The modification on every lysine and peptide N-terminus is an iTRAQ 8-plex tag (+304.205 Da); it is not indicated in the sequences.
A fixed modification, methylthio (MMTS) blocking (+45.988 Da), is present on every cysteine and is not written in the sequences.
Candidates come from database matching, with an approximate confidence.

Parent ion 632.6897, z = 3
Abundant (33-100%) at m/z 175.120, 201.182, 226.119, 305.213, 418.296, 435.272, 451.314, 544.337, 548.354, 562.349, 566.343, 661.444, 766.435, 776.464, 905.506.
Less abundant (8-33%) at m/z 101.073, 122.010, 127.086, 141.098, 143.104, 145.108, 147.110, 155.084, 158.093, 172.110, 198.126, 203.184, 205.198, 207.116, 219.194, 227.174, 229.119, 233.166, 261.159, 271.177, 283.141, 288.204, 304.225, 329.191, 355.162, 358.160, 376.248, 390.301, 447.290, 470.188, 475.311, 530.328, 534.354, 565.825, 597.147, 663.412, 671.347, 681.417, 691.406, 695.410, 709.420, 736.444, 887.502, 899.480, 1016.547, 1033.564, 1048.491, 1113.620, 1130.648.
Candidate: IGSFGPQEDLLFLR (confidence 99%)
Mass error: +0.7 ppm
Share of listed intensity explained: 65%
Bonds covered: 13 of 13
Marked peaks:
158.093,y1-17
175.120,y1
226.119,int. PQ
227.174,int. LL
229.119,int. DL
233.166,int. LF-28
261.159,int. LF
271.177,y2-17
283.141,int. GPQ
288.204,y2
305.213,cleaved tag
355.162,int. PQE
358.160,int. EDL
390.301,a1
418.296,b1
435.272,y3
470.188,int. PQED
475.311,b2
534.354,a3
544.337,b3-18
548.354,y4
562.349,b3
565.825,y9^2+
661.444,y5
691.406,b4-18
709.420,b4
766.435,b5
776.464,y6
887.502,y7-18
905.506,y7
1016.547,y8-17
1033.564,y8

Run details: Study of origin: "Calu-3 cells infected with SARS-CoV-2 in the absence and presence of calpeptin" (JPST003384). Sampled organism(s): Homo sapiens. Conditions of this sample: strain: Calu-3; material: cells. Peptides were generated by digestion with trypsin. The mass spectrometer used for acquisition was TripleTOF 5600.